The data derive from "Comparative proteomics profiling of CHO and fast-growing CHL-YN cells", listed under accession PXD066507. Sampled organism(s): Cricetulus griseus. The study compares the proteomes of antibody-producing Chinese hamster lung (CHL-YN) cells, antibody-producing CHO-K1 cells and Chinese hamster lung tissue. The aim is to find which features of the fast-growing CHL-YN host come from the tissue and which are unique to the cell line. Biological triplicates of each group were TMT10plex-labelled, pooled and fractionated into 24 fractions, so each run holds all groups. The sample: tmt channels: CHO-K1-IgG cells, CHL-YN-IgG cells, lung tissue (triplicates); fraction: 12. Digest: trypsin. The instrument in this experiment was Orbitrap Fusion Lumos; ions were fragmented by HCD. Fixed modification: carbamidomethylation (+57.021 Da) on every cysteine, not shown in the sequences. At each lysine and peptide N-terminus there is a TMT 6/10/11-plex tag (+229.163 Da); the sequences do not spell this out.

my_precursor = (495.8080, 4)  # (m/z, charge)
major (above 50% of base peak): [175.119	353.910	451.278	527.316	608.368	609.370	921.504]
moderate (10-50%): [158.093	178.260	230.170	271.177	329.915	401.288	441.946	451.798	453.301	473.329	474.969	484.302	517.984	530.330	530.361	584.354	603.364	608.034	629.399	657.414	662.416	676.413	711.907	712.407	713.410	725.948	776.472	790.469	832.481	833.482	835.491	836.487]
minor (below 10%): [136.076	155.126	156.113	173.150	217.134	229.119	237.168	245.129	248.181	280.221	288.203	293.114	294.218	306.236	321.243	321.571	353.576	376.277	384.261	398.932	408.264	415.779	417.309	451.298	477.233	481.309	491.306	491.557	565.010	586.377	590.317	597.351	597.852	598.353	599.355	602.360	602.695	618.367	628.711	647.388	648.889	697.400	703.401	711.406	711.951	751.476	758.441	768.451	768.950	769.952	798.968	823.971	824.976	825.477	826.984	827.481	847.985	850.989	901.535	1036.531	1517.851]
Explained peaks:
mz,ion
175.119,y1 +R
288.203,y2 +L
401.288,y3 +L
530.330,y4 +E
629.399,y5 +V
758.441,y6 +E
921.504,y7 +Y
1036.531,y8 +D
697.400,y9^2 +K
294.218,b1^2 +K
530.361,b3^2 +KD
353.910,b3^3
408.264,b4^3 +Y
676.413,b5^2 +E
451.278,b5^3
725.948,b6^2 +V
484.302,b6^3
790.469,b7^2 +E
527.316,b7^3
565.010,b8^3 +L
158.093,y1-NH3
271.177,y2-NH3
384.261,y3-NH3
491.306,p-H2O^4
491.557,p-NH3^4
229.119,internal-EV
293.114,internal-YE
136.076,Y immonium
230.170,cleaved tag
Rank 1: KKDYEVELLR
Confidence: 0.99
Other possibilities: none
Mods: only the fixed ones
Calculated monoisotopic mass: 1979.2024 Da
Matched intensity: 46%
Backbone bonds with an ion: 9 of 9
Precursor neutral mass: 1979.203 Da
Order taken from the database: none